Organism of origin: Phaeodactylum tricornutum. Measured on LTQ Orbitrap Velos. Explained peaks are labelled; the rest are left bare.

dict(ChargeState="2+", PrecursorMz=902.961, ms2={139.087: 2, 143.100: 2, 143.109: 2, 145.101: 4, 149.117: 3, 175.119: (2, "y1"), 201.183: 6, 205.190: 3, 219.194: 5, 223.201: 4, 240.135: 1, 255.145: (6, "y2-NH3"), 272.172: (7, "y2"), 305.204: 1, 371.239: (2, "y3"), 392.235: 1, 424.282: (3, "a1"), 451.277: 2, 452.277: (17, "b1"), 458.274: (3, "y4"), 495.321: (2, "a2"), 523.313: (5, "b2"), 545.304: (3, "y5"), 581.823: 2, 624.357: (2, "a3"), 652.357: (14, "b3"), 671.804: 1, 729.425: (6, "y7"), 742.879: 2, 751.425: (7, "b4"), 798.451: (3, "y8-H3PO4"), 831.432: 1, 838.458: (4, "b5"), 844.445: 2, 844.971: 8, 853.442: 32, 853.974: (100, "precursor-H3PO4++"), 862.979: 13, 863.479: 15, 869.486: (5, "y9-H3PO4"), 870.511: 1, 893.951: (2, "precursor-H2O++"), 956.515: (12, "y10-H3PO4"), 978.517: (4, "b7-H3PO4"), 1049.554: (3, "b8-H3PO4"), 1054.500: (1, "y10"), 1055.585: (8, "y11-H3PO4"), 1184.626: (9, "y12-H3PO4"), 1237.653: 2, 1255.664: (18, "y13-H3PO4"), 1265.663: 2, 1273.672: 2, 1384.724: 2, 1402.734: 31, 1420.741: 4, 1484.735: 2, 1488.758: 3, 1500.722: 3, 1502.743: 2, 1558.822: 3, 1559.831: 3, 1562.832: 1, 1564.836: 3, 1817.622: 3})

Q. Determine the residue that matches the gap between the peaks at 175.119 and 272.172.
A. The interval measures 97.053 and matches proline (P), residue mass 97.053.

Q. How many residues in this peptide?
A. 14 amino acid residues.

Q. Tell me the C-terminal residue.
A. Arginine, R.

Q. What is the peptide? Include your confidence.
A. [iTRAQ8plex]-FAEVSAS[Phospho]ALSSVPR
Chance of being right: 99%